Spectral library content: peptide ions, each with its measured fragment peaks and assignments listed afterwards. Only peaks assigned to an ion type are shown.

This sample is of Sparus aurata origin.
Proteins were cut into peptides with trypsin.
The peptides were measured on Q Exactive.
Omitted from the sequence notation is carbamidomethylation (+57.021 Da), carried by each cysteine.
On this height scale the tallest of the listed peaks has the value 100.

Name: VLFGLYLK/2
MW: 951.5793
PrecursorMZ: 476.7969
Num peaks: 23
72.081 62 immonium V
84.081 8 immonium K-NH3
86.097 100 immonium L/I
120.080 23 immonium F
129.102 11 y1-H2O
130.086 5 y1-NH3
136.075 16 immonium Y
147.112 11 y1
185.164 49 a2
205.096 3 internal-FG
213.159 13 b2
249.158 3 internal-LY-CO
260.195 9 y2
277.153 3 internal-LY
318.179 12 internal-LFG
334.174 6 internal-GLY
423.258 6 y3
447.257 2 internal-GLYL
481.241 4 internal-FGLY
519.310 2 y4-NH3
593.363 9 y5
740.429 19 y6
853.514 4 y7
Certainty: 99%

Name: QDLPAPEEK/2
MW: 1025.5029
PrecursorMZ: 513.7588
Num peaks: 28
84.045 23 immonium E-H2O
84.081 32 immonium K-NH3
86.097 100 immonium L/I
101.071 21 a1
102.055 15 immonium E
129.102 36 y1-H2O
130.086 17 y1-NH3
141.102 12 internal-PA-CO
147.112 28 y1
169.096 14 internal-PA
199.107 9 internal-PE-CO
216.097 7 a2
226.081 27 b2-H2O
227.065 13 b2-NH3
227.101 11 internal-PE
244.092 41 b2
258.144 16 y2-H2O
276.154 22 y2
335.672 27 y6++
339.165 13 b3-H2O
356.143 17 internal-PEE
357.175 13 b3
502.248 70 y4
504.750 17 prec-H2O++
507.253 9 b5-H2O
573.285 16 y5
670.337 49 y6
783.420 8 y7
Certainty: 99%

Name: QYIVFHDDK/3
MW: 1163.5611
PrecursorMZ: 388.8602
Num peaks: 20
84.044 9 immonium Q-NH3
84.081 22 immonium K-NH3
86.096 100 immonium L/I
101.071 5 a1
110.071 36 immonium H
120.080 20 immonium F
129.101 19 y1-H2O
130.085 11 y1-NH3
136.075 21 immonium Y
147.112 17 y1
185.163 10 internal-IV-CO
213.158 3 internal-IV
253.091 5 internal-HD
262.138 7 y2
274.116 7 b2-H2O
285.133 4 internal-FH
377.164 4 y3
387.200 4 b3-H2O
514.222 6 y4
661.289 5 y5
Certainty: 99%

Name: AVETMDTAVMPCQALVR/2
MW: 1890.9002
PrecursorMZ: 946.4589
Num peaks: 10
143.117 25 a2
171.111 35 b2
175.118 40 y1
383.190 21 b4-H2O
843.445 100 y7
974.483 79 y8
1073.552 61 y9
1144.596 34 y10
1245.641 32 y11
1360.662 44 y12
Certainty: 99%